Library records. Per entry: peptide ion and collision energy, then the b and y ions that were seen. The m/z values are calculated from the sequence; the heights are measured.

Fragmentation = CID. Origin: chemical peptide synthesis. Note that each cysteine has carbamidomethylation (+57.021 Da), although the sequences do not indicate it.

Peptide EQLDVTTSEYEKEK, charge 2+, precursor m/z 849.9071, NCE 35
258.108 / 5 b2
276.155 / 2 y2
371.193 / 3 b3
404.250 / 12 y3
486.219 / 4 b4
507.243 / 1 y8^2+
533.293 / 7 y4
557.767 / 6 y9^2+
585.288 / 7 b5
607.301 / 29 y10^2+
664.814 / 14 y11^2+
686.336 / 6 b6
696.356 / 22 y5
712.333 / 3 b12^2+
721.357 / 49 y12^2+
776.854 / 17 b13^2+
785.386 / 19 y13^2+
787.383 / 7 b7
825.399 / 11 y6
874.415 / 3 b8
912.431 / 28 y7
1003.458 / 2 b9
1013.479 / 43 y8
1114.526 / 100 y9
1166.521 / 3 b10
1213.595 / 41 y10
1295.564 / 6 b11
1328.622 / 32 y11
1423.659 / 2 b12
1441.706 / 14 y12
1552.701 / 6 b13

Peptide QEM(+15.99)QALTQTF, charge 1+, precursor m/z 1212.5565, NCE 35
395.193 / 1 y3
405.144 / 11 b3
496.240 / 3 y4
533.202 / 7 b4
604.240 / 20 b5
609.324 / 7 y5
680.361 / 7 y6
717.324 / 59 b6
808.420 / 9 y7
818.371 / 47 b7
946.430 / 100 b8
955.455 / 17 y8
1047.478 / 81 b9
1084.498 / 1 y9

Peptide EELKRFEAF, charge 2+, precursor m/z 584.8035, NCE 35
166.086 / 3 y1
237.123 / 11 y2
250.639 / 1 b4^2+
259.092 / 9 b2
328.690 / 1 b5^2+
335.171 / 1 y5^2+
366.166 / 1 y3
372.177 / 2 b3
399.219 / 6 y6^2+
402.224 / 2 b6^2+
455.761 / 100 y7^2+
466.745 / 11 b7^2+
500.271 / 1 b4
502.264 / 51 b8^2+
513.234 / 3 y4
520.282 / 19 y8^2+
656.373 / 8 b5
669.336 / 39 y5
797.430 / 23 y6
803.441 / 5 b6
910.515 / 18 y7
932.484 / 9 b7
1003.521 / 6 b8
1039.557 / 1 y8

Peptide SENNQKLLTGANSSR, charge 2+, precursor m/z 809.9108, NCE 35
262.151 / 2 y2
331.125 / 2 b3
349.183 / 4 y3
403.212 / 1 y8^2+
445.168 / 7 b4
459.754 / 1 y9^2+
463.226 / 12 y4
464.248 / 2 b8^2+
523.801 / 1 y10^2+
534.263 / 9 y5
543.283 / 1 b10^2+
573.226 / 18 b5
578.801 / 2 b11^2+
587.831 / 2 y11^2+
591.284 / 60 y6
635.823 / 1 b12^2+
644.852 / 5 y12^2+
679.339 / 1 b13^2+
692.332 / 94 y7
701.873 / 34 y13^2+
722.855 / 1 b14^2+
766.395 / 4 y14^2+
805.416 / 20 y8
814.405 / 4 b7
918.500 / 100 y9
927.489 / 24 b8
1028.537 / 15 b9
1046.595 / 44 y10
1085.559 / 2 b10
1156.596 / 5 b11
1174.654 / 9 y11
1270.639 / 3 b12
1288.697 / 3 y12
1357.671 / 1 b13
1402.740 / 1 y13
1444.703 / 1 b14
1531.782 / 1 y14

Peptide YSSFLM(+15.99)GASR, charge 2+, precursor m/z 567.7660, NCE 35
175.119 / 4 y1
251.103 / 25 b2
262.151 / 17 y2
269.126 / 1 y5^2+
325.668 / 6 y6^2+
333.188 / 5 y3
338.135 / 3 b3
390.210 / 51 y4
399.202 / 5 y7^2+
442.718 / 44 y8^2+
485.203 / 5 b4
486.234 / 11 y9^2+
537.245 / 73 y5
598.287 / 10 b5
650.329 / 57 y6
745.323 / 14 b6
797.397 / 35 y7
802.344 / 2 b7
873.381 / 10 b8
884.429 / 100 y8
960.413 / 4 b9
971.461 / 15 y9

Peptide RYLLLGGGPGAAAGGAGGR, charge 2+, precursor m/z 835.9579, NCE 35
289.162 / 2 y3
320.172 / 6 b2
344.180 / 2 y9^2+
360.199 / 2 y4
417.220 / 6 y5
421.217 / 4 y11^2+
433.256 / 11 b3
464.274 / 2 b9^2+
474.242 / 16 y6
478.239 / 4 y13^2+
506.750 / 1 y14^2+
528.303 / 14 b11^2+
545.279 / 16 y7
546.340 / 18 b4
563.292 / 7 y15^2+
599.341 / 34 b13^2+
616.316 / 17 y8
656.362 / 9 b15^2+
659.424 / 32 b5
676.376 / 13 y17^2+
687.353 / 100 y9
716.445 / 25 b6
720.391 / 12 b17^2+
744.375 / 13 y10
757.907 / 11 y18^2+
773.467 / 40 b7
830.488 / 8 b8
841.427 / 17 y11
898.449 / 14 y12
927.541 / 6 b9
955.470 / 27 y13
984.562 / 18 b10
1012.492 / 73 y14
1055.600 / 33 b11
1125.576 / 43 y15
1126.637 / 37 b12
1197.674 / 46 b13
1238.660 / 25 y16
1254.695 / 18 b14
1311.717 / 12 b15
1351.744 / 34 y17
1382.754 / 20 b16
1439.775 / 10 b17
1496.797 / 24 b18
1514.807 / 62 y18

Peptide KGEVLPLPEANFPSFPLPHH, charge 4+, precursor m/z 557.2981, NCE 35
156.077 / 1 y1
186.124 / 1 b2
195.598 / 1 y3^2+
252.140 / 1 y4^2+
264.163 / 1 b5^2+
293.136 / 1 y2
300.666 / 9 y5^2+
312.689 / 18 b6^2+
315.166 / 1 b3
360.187 / 1 y9^3+
369.231 / 5 b7^2+
374.200 / 3 y6^2+
390.188 / 4 y3
398.201 / 1 y10^3+
414.235 / 2 b4
417.716 / 2 y7^2+
417.758 / 2 b8^2+
421.880 / 1 y11^3+
464.895 / 1 y12^3+
466.243 / 5 y8^2+
482.279 / 2 b9^2+
503.272 / 1 y4
527.319 / 22 b5
534.940 / 1 y14^3+
539.777 / 2 y9^2+
574.819 / 2 b11^2+
596.799 / 4 y10^2+
600.325 / 17 y5
604.986 / 1 y16^3+
624.372 / 6 b6
632.317 / 9 y11^2+
648.353 / 7 b12^2+
691.039 / 1 b19^3+
696.838 / 4 y12^2+
696.880 / 4 b13^2+
737.456 / 49 b7
740.396 / 4 b14^2+
745.365 / 100 y13^2+
801.907 / 1 y14^2+
813.930 / 4 b15^2+
834.426 / 1 y7
834.508 / 1 b8
850.433 / 3 y15^2+
862.456 / 1 b16^2+
906.975 / 1 y16^2+
918.998 / 1 b17^2+
931.478 / 1 y8
956.509 / 1 y17^2+
963.551 / 1 b9
967.525 / 1 b18^2+
1034.588 / 1 b10
1049.542 / 1 y19^2+
1078.547 / 1 y9
1148.631 / 1 b11
1192.590 / 1 y10
1263.627 / 1 y11
1295.699 / 1 b12
1479.784 / 1 b14

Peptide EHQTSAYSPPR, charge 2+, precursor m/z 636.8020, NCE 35
267.109 / 19 b2
272.172 / 3 y2
292.127 / 1 b5^2+
310.164 / 1 y5^2+
327.646 / 1 b6^2+
369.224 / 54 y3
389.198 / 1 y7^2+
395.167 / 13 b3
409.177 / 1 b7^2+
452.693 / 1 b8^2+
456.257 / 35 y4
496.215 / 6 b4
572.281 / 15 y10^2+
583.247 / 8 b5
619.320 / 100 y5
654.284 / 4 b6
690.357 / 20 y6
777.389 / 27 y7
817.348 / 11 b7
878.437 / 42 y8
904.380 / 19 b8
1001.432 / 1 b9
1006.495 / 51 y9
1098.485 / 1 b10
1143.554 / 1 y10

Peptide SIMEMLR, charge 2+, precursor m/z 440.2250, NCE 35
175.119 / 2 y1
201.123 / 26 b2
288.203 / 3 y2
332.164 / 4 b3
340.167 / 18 y5^2+
396.709 / 1 y6^2+
419.243 / 6 y3
461.206 / 3 b4
548.286 / 15 y4
592.247 / 1 b5
679.327 / 100 y5
705.331 / 2 b6
792.411 / 1 y6

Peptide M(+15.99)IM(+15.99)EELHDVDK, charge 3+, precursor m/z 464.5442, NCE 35
147.113 / 4 y1
181.108 / 1 y3^2+
261.127 / 7 b2
262.140 / 2 y2
307.151 / 5 y5^2+
361.208 / 5 y3
363.693 / 16 y6^2+
408.162 / 8 b3
428.214 / 30 y7^2+
458.699 / 31 b7^2+
476.235 / 7 y4
492.735 / 11 y8^2+
516.212 / 5 b8^2+
537.205 / 2 b4
566.253 / 100 y9^2+
613.294 / 6 y5
623.260 / 27 b10^2+
666.247 / 13 b5
726.378 / 2 y6
779.331 / 1 b6
855.421 / 1 y7
916.390 / 1 b7
984.463 / 1 y8
1131.499 / 1 y9

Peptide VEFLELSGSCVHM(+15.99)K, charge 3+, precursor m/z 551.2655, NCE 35
216.107 / 1 y3^2+
229.118 / 9 b2
294.148 / 1 y2
345.657 / 1 y5^2+
376.187 / 2 b3
389.173 / 1 y6^2+
417.683 / 1 y7^2+
431.207 / 1 y3
461.199 / 2 y8^2+
489.271 / 1 b4
517.742 / 4 y9^2+
530.276 / 3 y4
582.263 / 7 y10^2+
618.313 / 1 b5
638.805 / 12 y11^2+
679.824 / 1 b12^2+
712.339 / 100 y12^2+
731.397 / 1 b6
753.342 / 1 b13^2+
776.860 / 12 y13^2+
777.338 / 12 y6
818.429 / 1 b7
834.360 / 1 y7
875.451 / 1 b8
921.392 / 1 y8
962.483 / 1 b9
1034.476 / 1 y9
1163.518 / 1 y10
1221.582 / 1 b11

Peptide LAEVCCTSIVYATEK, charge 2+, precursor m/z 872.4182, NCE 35
276.155 / 3 y2
314.171 / 17 b3
377.203 / 18 y3
412.232 / 1 y7^2+
413.239 / 15 b4
448.240 / 25 y4
506.271 / 1 y9^2+
573.270 / 9 b5
586.287 / 1 y10^2+
611.304 / 73 y5
666.302 / 15 y11^2+
710.372 / 62 y6
715.836 / 10 y12^2+
733.301 / 8 b6
780.358 / 16 y13^2+
815.876 / 6 y14^2+
823.456 / 22 y7
834.348 / 9 b7
910.488 / 45 y8
921.380 / 5 b8
1011.536 / 42 y9
1034.464 / 12 b9
1133.533 / 19 b10
1171.566 / 67 y10
1296.596 / 9 b11
1331.597 / 100 y11
1367.633 / 7 b12
1430.665 / 26 y12
1468.681 / 2 b13
1559.708 / 3 y13
1597.724 / 1 b14
1630.745 / 1 y14